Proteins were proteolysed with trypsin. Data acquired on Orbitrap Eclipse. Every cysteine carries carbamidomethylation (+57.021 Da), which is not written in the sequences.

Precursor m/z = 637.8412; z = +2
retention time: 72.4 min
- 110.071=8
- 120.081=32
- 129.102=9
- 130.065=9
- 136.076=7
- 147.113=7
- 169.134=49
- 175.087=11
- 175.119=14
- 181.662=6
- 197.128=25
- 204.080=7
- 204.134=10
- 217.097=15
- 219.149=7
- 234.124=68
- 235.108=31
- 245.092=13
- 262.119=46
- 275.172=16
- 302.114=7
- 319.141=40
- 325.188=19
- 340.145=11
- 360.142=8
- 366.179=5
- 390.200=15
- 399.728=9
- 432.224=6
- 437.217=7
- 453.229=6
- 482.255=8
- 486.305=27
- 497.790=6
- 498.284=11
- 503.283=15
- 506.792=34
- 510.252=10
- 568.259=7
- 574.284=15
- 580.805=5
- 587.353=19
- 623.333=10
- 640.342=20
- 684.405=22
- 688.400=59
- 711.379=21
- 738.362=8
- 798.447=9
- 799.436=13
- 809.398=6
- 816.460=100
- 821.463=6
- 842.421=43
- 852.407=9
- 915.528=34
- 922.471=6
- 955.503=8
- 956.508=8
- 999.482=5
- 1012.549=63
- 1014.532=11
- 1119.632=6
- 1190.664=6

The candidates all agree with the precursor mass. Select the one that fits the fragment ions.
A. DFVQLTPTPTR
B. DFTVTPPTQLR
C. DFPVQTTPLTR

Final answer: C, DFPVQTTPLTR.

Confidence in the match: high, 99%
Fragment annotation:
imm(F)	120.081
y1	175.119
a2	235.108
b2-H2O	245.092
int(PVQ)	325.188
y7-H2O^2	399.728
y4	486.305
y9-H2O^2	497.790
y9-NH3^2	498.284
y9^2	506.792
y5	587.353
y6	688.400
y7-H2O	798.447
y7-NH3	799.436
y7	816.460
y8	915.528
Apparently also in the isolation window: NFGIMAHIDAGK [z=2] - y1 147.113, y2 204.134, b2 262.119, y3 275.172, b3 319.141, y4 390.200, b4 432.224, y5 503.283, y6 640.342, y7 711.379, y8 842.421, y9 955.503